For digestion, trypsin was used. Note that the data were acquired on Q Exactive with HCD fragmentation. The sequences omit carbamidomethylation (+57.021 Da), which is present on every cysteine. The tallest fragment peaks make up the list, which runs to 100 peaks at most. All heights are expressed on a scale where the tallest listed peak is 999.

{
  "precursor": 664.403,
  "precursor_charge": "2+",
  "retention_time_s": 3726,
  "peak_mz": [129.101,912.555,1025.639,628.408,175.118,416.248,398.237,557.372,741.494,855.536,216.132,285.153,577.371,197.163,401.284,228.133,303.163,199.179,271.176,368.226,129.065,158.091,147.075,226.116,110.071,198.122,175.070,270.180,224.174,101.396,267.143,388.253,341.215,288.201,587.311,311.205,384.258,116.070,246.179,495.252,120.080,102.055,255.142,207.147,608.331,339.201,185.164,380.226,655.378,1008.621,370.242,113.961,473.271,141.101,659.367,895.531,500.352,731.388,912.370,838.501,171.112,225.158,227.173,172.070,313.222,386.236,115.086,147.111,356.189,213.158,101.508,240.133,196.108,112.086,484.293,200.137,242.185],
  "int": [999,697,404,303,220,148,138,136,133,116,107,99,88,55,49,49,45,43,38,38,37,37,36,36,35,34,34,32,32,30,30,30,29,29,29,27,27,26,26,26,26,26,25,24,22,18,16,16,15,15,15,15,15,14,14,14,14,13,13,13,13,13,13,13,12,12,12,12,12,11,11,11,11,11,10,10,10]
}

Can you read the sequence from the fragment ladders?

Converting the precursor at m/z 664.403 (2+) to neutral mass gives 1326.791 Da.

From the C-terminus, the y series, with water plus one proton (19.018) as its origin:
y1 175.118: +156.100 = R
y2 288.201: +113.083 = L/I
y3 401.284: +113.083 = L/I
y4 500.352: +99.068 = V
y5 557.372: +57.020 = G
y6 628.408: +71.036 = A
y7 741.494: +113.086 = L/I
y8 855.536: +114.042 = N
y9 912.555: +57.019 = G
y10 1025.639: +113.084 = L/I
End of the y ladder to MH+: 302.16 = a stretch that the mass alone does not identify

b series, N-terminal residue first, counted from a proton (1.007):
b2 175.070: +174.063 = tentatively S + S
b3 303.163: +128.093 = K
b4 416.248: +113.085 = L/I
b5 473.271: +57.023 = G
b6 587.311: +114.040 = N

From these steps alone: <gap 174.063>KLGNLAGVLLR. Any L could be I.

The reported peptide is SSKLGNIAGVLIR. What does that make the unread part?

SS weighs 174.064, for the gap of 174.063.
Whole peptide: calculated 1326.798 Da, measured 1326.791.

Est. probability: 99%
Fragment assignments:
m/z 112.086: imm. R-NH3
m/z 129.065: internal AG
m/z 147.075: a2
m/z 158.091: y1-NH3
m/z 171.112: internal LG
m/z 172.070: internal GN
m/z 175.070: b2
m/z 175.118: y1
m/z 185.164: internal VL-CO
m/z 198.122: internal SK-H2O
m/z 199.179: internal LI-CO
m/z 200.137: internal NI-CO
m/z 213.158: internal VL
m/z 216.132: internal SK
m/z 227.173: internal LI
m/z 228.133: internal NI
m/z 242.185: internal KL
m/z 270.180: internal GVL
m/z 271.176: y2-NH3
m/z 285.153: b3-H2O
m/z 288.201: y2
m/z 303.163: b3
m/z 341.215: internal IAGV
m/z 356.189: internal GNIA
m/z 384.258: y3-NH3
m/z 386.236: internal SKLG
m/z 388.253: a4
m/z 398.237: b4-H2O
m/z 401.284: y3
m/z 416.248: b4
m/z 473.271: b5
m/z 500.352: y4
m/z 557.372: y5
m/z 577.371: y11 2+
m/z 587.311: b6
m/z 628.408: y6
m/z 741.494: y7
m/z 838.501: y8-NH3
m/z 855.536: y8
m/z 895.531: y9-NH3
m/z 912.555: y9
m/z 1008.621: y10-NH3
m/z 1025.639: y10